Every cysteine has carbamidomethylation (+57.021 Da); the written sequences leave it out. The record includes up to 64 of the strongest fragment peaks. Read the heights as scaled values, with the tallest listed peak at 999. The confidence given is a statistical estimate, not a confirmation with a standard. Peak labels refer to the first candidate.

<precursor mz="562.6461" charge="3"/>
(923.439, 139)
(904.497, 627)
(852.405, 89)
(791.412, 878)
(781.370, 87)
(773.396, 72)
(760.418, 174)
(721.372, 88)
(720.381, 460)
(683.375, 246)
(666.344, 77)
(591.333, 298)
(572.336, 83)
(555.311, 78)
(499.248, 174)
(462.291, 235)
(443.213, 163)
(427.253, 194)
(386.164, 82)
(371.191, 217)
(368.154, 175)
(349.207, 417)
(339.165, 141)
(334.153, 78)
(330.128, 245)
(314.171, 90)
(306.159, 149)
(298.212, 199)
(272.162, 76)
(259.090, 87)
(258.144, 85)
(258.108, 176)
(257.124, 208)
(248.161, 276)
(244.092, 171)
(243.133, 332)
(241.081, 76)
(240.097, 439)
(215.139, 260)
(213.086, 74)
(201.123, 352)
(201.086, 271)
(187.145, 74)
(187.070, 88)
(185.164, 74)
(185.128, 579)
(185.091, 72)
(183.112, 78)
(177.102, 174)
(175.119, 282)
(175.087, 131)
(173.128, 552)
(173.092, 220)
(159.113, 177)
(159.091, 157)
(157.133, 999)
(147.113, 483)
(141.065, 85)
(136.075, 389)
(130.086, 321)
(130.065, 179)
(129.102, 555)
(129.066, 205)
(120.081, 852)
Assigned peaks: y1 +K 147.113, y2 +T 248.161, y3 +T 349.207, y4 +L 462.291, y5 +E 591.333, y6 +E 720.381, y7 +A 791.412, y8 +L 904.497, b2 +AI 185.128, b3 +L 298.212, b4 +E 427.253, b5 +Q 555.311, b6 +Q 683.375, y1-H2O 129.102, y1-NH3 130.086, y7-H2O 773.396, b6-NH3 666.344, a2 157.133, int(AE-CO) 173.092, int(LT-CO) 187.145, int(AE) 201.086, int(LT) 215.139, int(EQ-H2O) 240.097, int(EE-H2O) 241.081, int(LE) 243.133, int(QQ) 257.124, int(EQ) 258.108, int(EE) 259.090, int(LAE) 314.171, int(AEE) 330.128, int(EQQ-H2O) 368.154, int(LEQ) 371.191, int(EQQ) 386.164, int(LAEE) 443.213, int(LEQQ) 499.248
Interpretation: AILEQQVLAEELTTK
How sure: firm
Next best: none
Calculated monoisotopic mass: 1684.9247 Da
Matched intensity: 66%
Bond coverage: 13 of 14
Source protein: Microtubule-actin cross-linking factor 1, isoforms 1/2/3/4 (Macf1, Q9QXZ0)
Position in protein: 1463-1477
Neutral mass: 1684.916 Da
Order not shown by the fragments: A1-I2

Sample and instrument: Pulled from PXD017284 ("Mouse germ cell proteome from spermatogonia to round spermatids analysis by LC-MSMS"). The sample was prepared from Mus musculus. Experimental condition: material: male germ cells; time: round spermatids; fraction: fraction 1. Protein digestion was performed with trypsin. Which instrument and fragmentation? Q Exactive HF and HCD.